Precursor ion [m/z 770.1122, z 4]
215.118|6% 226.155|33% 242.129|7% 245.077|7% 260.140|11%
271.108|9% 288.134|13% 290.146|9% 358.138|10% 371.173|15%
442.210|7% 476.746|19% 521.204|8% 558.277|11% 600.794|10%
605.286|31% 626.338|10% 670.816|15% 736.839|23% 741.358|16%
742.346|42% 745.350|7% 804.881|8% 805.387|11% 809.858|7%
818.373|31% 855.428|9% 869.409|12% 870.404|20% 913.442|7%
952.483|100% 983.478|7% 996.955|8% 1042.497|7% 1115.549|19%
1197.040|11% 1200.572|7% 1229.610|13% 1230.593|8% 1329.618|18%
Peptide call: WTTAPKPTMADELYDQNYPIHSVEDR
Match probability: 99%
Next best: -
Elemental formula: C136H201N35O45S
Error: -1.3 ppm
Matched intensity: 75%
Protein: Glycine amidinotransferase, mitochondrial (Gatm, Q9D964)
Species: Mus musculus
Order not fixed by the main ion series: W1-T2, T3-K6, P7-A10, D15-N17, S22-E24, D25-R26
Assignments:
y2	290.146
y5	605.286
y6	742.346
y7	855.428
y8	952.483
y8^2	476.746
y9	1115.549
y9^2	558.277
y12^2	736.839
y13^2	818.373
y16^2	996.955
y20^2	1197.040
b2	288.134
b11	1200.572
b11^2	600.794
b12	1329.618
y11-17^2	670.816
y13-17^2	809.858
b3-18	371.173
b4-18	442.210
a2	260.140
int. PK	226.155
int. DE	245.077
int. DQN	358.138

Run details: The sample was prepared from Mus musculus. Protease: trypsin. These are HCD spectra acquired on Orbitrap Exploris 480.